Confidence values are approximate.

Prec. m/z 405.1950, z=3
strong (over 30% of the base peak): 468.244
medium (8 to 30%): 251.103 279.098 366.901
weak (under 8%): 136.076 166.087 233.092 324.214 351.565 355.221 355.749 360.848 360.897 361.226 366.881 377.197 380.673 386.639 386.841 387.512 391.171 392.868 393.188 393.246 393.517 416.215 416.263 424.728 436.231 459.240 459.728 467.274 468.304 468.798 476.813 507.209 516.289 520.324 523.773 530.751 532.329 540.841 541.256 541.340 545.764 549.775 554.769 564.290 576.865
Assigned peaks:
* 166.087 = y1 +F
* 436.231 = y3 +NR
* 564.290 = y4 +Q
* 424.728 = y6^2 +RQ
* 468.244 = y7^2 +S
* 549.775 = y8^2 +Y
* 279.098 = b2 +DY
* 416.215 = y6-NH3^2
* 459.240 = y7-H2O^2
* 459.728 = y7-NH3^2
* 380.673 = b6-H2O^2
* 251.103 = a2
* 136.076 = imm(Y)
Rank 1: DYSRQQNRF, probability 99%
Modified residues: none
Calculated monoisotopic mass: 1212.5636 Da
Explained intensity: 62%
Bonds covered: 6 of 8
Precursor neutral mass: 1212.563 Da
Order not fixed by the main ion series: R4-Q5, N7-R8

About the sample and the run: This sample is of Homo sapiens origin. Sample details: material: CD34-enriched hematopoietic progenitor cells from mobilized blood; clinical group: benign (no hematological malignancy); extract: HLA class I peptides (W6/32 immunoaffinity); method: nano-LC-MS/MS, Orbitrap Fusion Lumos, CID, positive. A protease was not used on the sample before the peptides were measured. Tandem mass spectra were obtained by CID.